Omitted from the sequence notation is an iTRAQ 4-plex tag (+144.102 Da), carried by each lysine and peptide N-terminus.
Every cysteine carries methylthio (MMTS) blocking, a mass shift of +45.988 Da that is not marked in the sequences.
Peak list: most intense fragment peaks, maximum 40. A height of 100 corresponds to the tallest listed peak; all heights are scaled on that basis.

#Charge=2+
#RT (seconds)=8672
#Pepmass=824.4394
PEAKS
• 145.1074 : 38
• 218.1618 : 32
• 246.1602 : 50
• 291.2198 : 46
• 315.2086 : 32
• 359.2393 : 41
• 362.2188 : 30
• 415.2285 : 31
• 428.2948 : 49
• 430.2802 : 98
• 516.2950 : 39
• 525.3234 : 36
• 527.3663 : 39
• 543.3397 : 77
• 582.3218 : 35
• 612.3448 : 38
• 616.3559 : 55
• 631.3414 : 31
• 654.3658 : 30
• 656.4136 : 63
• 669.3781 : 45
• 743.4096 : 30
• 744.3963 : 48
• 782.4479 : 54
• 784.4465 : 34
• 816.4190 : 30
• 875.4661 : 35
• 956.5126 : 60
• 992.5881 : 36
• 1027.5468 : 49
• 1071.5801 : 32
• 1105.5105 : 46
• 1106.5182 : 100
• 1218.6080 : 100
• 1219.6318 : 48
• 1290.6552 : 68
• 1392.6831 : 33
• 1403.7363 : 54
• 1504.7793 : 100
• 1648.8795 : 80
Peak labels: 743.4096 y7, 956.5126 y9 +NV, 1105.5105 y10 +C, 1218.6080 y11 +I, 246.1602 b1 +T, 359.2393 b2 +L, 430.2802 b3 +A, 525.3234 y5-H2O, 654.3658 y6-H2O, 218.1618 a1
Putative IDs:
1) TLAICNVAESAIPR [fairly high, 90%]
PTMs: only the fixed ones
Calculated mass: 1646.8606 Da
Share of listed intensity explained: 27%
Backbone bonds with an ion: 6 of 13
Taxon: Acidithiobacillus ferrooxidans
Residues whose order the peaks leave open: N6-V7, A8-R14

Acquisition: The sample was sourced from Acidithiobacillus ferrooxidans ATCC 53993. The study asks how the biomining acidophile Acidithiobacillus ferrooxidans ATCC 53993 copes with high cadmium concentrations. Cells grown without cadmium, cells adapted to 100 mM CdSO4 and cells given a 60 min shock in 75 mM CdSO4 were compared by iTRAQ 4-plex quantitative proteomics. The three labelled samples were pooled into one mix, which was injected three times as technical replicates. Digestion: trypsin. Instrument used: TripleTOF 5600.